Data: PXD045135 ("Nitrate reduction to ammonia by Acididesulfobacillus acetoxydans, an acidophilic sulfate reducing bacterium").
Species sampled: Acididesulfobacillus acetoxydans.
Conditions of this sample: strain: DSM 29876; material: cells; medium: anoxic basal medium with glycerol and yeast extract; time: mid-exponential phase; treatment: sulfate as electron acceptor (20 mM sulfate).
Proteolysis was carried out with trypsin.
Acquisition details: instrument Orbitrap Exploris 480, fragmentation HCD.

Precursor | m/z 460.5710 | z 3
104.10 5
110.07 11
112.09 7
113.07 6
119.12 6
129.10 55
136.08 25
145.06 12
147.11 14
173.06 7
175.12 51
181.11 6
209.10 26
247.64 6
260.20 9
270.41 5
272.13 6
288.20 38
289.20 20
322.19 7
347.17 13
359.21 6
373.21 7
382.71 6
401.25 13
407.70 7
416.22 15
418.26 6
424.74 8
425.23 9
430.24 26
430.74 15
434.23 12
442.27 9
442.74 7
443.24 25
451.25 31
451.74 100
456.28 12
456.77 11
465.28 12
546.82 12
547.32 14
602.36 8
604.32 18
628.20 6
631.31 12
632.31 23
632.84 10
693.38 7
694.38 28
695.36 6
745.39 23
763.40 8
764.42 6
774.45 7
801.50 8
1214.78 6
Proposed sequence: DGDYQAKVKAER (prob. 0.99)
Modifications: none | Elemental formula: C58H94N18O21 | Calculated monoisotopic mass: 1378.6841 Da | Intensity explained: 25% | Bonds covered: 7 of 11 | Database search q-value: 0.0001 | Protein: Formiminotransferase-cyclodeaminase protein (DEACI_2511, A0A8S0WZR2) | Taxon: Acididesulfobacillus acetoxydans
Fragment matches: 112.09 -> Imm-R-17; 136.08 -> Imm-Y; 145.06 -> a2; 173.06 -> b2; 175.12 -> y1; 401.25 -> y7^2; 456.28 -> y8-18^2; 456.77 -> y8-17^2; 465.28 -> y8^2; 546.82 -> y9^2; 547.32 -> y9^2 iso1; 602.36 -> y5; 604.32 -> y10^2; 632.84 -> y11^2; 801.50 -> y7